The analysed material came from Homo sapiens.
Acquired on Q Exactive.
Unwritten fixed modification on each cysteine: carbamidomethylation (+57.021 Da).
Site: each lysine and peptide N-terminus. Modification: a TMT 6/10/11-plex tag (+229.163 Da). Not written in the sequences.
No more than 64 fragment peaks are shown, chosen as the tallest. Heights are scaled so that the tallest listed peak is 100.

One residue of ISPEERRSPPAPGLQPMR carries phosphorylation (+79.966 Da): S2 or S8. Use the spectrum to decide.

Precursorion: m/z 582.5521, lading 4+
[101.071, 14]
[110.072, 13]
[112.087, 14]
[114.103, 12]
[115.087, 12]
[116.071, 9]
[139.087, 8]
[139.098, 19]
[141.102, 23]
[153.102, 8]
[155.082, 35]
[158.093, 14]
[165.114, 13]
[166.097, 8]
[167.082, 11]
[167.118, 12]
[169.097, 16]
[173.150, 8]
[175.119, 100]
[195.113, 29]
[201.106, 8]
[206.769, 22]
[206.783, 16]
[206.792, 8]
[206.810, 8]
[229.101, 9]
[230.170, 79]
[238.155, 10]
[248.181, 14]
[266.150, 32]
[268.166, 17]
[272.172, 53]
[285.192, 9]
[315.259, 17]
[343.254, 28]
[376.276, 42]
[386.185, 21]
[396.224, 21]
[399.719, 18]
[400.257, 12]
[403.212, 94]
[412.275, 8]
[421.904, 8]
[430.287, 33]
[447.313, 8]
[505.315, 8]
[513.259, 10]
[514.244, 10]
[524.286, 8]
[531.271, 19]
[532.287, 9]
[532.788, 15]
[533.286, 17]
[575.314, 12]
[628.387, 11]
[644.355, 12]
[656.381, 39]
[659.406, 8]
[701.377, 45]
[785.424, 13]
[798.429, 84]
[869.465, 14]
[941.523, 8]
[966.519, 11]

The ions b2 at 430.287, b4 at 656.381 and b5 at 785.424 fit S8 and not S2. S8 is the site: ISPEERRS(+79.97)PPAPGLQPMR.

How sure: confident, 99%
Marked peaks: y1 +R at 175.119, y3 +PM at 403.212, y4 +Q at 531.271, y5 +L at 644.355, y6 +G at 701.377, y7 +P at 798.429, y7^2 at 399.719, y8 +A at 869.465, y9 +P at 966.519, y10^2 +P at 532.287, b1 +I at 343.254, b2 +S at 430.287, b4 +PE at 656.381, b5 +E at 785.424, b6 +R at 941.523, y1-NH3 at 158.093, y3-NH3 at 386.185, y4-H2O at 513.259, y4-NH3 at 514.244, b2-H2O at 412.275, a1 at 315.259, a4 at 628.387, PA-CO internal at 141.102, PG internal at 155.082, PP-CO internal at 167.118, PA internal at 169.097, PP internal at 195.113, PM-CO internal at 201.106, PM internal at 229.101, PPA internal at 266.150, PGL internal at 268.166, PGLQ internal at 396.224, Imm-Q at 101.071, Imm-R-NH3 at 112.087, tag ion at 230.170